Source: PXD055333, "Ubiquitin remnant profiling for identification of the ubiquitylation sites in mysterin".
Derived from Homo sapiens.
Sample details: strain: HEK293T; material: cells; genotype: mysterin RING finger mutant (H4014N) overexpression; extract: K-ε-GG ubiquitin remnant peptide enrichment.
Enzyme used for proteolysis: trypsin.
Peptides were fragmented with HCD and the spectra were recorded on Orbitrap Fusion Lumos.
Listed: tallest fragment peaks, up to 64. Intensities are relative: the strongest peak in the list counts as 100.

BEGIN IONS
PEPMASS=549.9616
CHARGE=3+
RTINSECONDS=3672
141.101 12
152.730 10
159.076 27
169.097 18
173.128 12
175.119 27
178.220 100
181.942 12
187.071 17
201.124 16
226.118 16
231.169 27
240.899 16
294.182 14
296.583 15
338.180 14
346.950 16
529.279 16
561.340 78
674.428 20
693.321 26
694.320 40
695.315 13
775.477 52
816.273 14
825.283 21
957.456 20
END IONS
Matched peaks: a2 159.08 | b2 187.07 | y2 294.18 | y5 561.34 | y6 674.43 | y7 775.48
Top candidate: GESSGK(gg)NVTLPAVFK (fairly high, 90%)
Modifications: a diglycine remnant of ubiquitin on K6 | Molecular formula: C72H118N20O24 | Calculated mass: 1646.8628 Da | Share of listed intensity explained: 31% | Bonds covered: 5 of 14 | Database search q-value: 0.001 | Source protein: Large ribosomal subunit protein uL4 (RPL4, P36578) | Position in protein: 15-29 | Observed mass: 1646.863 Da